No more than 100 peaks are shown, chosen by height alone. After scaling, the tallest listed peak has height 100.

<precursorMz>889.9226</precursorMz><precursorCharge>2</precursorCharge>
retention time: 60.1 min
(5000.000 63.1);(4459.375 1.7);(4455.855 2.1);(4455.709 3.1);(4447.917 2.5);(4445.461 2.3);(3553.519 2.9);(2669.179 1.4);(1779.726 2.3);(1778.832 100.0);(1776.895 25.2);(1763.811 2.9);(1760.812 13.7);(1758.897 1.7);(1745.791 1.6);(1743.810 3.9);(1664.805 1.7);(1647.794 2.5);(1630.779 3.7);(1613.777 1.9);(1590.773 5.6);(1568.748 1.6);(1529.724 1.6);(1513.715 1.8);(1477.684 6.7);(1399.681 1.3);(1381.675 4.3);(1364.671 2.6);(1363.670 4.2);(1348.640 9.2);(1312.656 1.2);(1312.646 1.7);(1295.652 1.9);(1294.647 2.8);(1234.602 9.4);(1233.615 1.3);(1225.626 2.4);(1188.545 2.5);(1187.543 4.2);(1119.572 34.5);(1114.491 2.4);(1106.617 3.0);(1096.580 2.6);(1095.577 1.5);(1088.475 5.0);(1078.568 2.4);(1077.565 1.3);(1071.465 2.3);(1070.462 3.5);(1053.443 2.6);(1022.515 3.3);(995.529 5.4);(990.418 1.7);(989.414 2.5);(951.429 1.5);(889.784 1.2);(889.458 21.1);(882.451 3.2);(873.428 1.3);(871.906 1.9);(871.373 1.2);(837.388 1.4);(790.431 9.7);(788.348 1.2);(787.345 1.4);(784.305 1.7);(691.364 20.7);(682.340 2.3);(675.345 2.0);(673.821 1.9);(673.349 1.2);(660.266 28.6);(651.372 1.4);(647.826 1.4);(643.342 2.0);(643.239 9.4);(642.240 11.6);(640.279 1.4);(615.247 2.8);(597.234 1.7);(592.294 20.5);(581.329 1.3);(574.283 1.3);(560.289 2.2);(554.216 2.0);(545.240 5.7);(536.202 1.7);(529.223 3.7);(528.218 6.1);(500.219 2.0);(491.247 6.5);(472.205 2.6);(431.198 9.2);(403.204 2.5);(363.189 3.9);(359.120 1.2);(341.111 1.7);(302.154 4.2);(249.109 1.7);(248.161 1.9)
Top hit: MGLENDPMTVVTQDTK
Conf.: 99%
Mods: none
Chemical formula: C73H123N19O28S2
Calculated monoisotopic mass: 1777.8226 Da
Mass error: +4.5 ppm
Matched intensity: 55%
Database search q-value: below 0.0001
Neutral mass: 1777.831 Da
Order not fixed by the main ion series: M8-T9, T15-K16
Assignments:
248.161  y2
302.154  b3
341.111  END-H2O internal
359.120  END internal
363.189  y3
403.204  a4
431.198  b4
472.205  LEND internal
491.247  y4
528.218  b5-NH3
529.223  b5-NH3+i
545.240  b5
560.289  y10²⁺
574.283  y5-H2O
592.294  y5
660.266  b6
673.349  y6-H2O
691.364  y6
790.431  y7
989.414  b9
990.418  b9+i
1022.515  y9
1070.462  b10-H2O
1071.465  b10-H2O+i
1088.475  b10
1119.572  y10
1187.543  b11
1188.545  b11+i
1234.602  y11
1348.640  y12
1477.684  y13
1590.773  y14
1630.779  y15-NH3
1647.794  y15
1778.832  precursor

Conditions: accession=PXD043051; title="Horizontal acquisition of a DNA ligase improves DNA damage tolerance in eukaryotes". Species sampled: Adineta vaga. Sample conditions: material: whole animal soluble protein extract. Enzymatic digestion was performed using trypsin. Instrument of acquisition: timsTOF Pro.